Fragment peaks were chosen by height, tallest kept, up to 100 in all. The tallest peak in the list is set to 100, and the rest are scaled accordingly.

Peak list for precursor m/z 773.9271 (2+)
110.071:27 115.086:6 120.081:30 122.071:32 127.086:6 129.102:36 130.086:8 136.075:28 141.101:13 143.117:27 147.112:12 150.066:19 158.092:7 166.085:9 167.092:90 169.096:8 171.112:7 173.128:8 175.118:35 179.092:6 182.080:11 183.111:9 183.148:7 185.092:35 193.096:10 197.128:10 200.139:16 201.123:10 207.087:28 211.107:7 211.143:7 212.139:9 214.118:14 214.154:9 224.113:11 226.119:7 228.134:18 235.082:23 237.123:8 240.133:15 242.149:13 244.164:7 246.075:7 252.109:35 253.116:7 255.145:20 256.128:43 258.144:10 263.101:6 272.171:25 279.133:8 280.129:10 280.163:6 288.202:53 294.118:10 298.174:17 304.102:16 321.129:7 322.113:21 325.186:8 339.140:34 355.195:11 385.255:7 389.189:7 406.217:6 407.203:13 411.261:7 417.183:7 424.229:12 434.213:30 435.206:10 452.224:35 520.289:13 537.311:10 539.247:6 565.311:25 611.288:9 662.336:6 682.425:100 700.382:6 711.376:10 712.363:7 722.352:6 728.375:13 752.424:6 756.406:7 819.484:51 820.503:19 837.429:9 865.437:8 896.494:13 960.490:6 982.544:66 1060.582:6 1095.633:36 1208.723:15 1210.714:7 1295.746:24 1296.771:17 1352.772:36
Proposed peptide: (cam)-HGSIIYHPSLLPR
Reliability: moderate, 70%
Could also be: (cam)-HGSIIYHPSILPR - very weak, 10%; H(cam)GSIIYHPSLLPR - very weak, 10%
Measured neutral mass: 1545.840 Da
Ions assigned for the leading candidate:
- immonium H, 110.071
- immonium Y, 136.075
- y1-NH3, 158.092
- a1, 167.092
- SI-CO internal, 173.128
- y1, 175.118
- SI-H2O internal, 183.111
- LP-CO internal, 183.148
- PS internal, 185.092
- SI internal, 201.123
- LP internal, 211.143
- a2, 224.113
- GSI-H2O internal, 240.133
- b2, 252.109
- y2-NH3, 255.145
- GSI internal, 258.144
- y2, 272.171
- PSL-H2O internal, 280.163
- PSL internal, 298.174
- b3-H2O, 321.129
- b3, 339.140
- y3, 385.255
- PSLL internal, 411.261
- a4, 424.229
- b4-H2O, 434.213
- b4, 452.224
- a5, 537.311
- b5, 565.311
- y6, 682.425
- a6, 700.382
- b6, 728.375
- y7, 819.484
- b7, 865.437
- y8, 982.544
- y9, 1095.633
- y10, 1208.723
- y11, 1295.746
- y12, 1352.772

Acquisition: Digestion of the proteins employed trypsin. Fragmentation was carried out by HCD.